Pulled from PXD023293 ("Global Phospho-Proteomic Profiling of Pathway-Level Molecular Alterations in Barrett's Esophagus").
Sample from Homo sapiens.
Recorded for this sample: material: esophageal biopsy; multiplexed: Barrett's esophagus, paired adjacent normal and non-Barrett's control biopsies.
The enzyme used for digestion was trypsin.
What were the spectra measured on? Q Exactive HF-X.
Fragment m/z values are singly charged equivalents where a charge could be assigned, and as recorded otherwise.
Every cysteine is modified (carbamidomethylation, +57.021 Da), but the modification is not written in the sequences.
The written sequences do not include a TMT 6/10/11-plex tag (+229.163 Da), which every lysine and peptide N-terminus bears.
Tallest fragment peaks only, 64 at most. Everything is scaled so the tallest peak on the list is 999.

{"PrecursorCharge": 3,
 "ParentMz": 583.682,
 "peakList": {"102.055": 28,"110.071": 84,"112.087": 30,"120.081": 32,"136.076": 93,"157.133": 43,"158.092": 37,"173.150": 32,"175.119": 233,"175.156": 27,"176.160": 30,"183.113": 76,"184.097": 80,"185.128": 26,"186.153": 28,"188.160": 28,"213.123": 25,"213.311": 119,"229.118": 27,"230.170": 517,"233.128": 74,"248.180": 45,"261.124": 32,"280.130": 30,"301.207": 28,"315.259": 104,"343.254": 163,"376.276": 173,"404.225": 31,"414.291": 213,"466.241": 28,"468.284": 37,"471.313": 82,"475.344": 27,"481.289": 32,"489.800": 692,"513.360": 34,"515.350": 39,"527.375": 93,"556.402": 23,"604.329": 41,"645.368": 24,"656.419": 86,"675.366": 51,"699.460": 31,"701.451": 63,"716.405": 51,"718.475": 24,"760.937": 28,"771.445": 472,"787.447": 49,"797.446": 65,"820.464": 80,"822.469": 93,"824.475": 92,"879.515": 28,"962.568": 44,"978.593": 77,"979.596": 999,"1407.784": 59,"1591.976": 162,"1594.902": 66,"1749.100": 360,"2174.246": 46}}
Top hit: IAIEDPYSVKR (99%)
Modifications: only the fixed ones | Formula: C74[13C]8H135N17[15N]2O22 | Calculated monoisotopic mass: 1748.0238 Da | Cleavages seen: 7 of 10 | Taxon: Homo sapiens
Assignments: 175.119 [y1], 718.475 [y4], 978.593 [y6], 489.800 [y6^2], 343.254 [b1], 414.291 [b2], 527.375 [b3], 656.419 [b4], 771.445 [b5], 158.092 [y1-17], 515.350 [y2-17], 701.451 [y4-17], 481.289 [y6-17^2], 315.259 [a1], 102.055 [imm. E], 112.087 [imm. R-17], 136.076 [imm. Y], 230.170 [cleaved tag]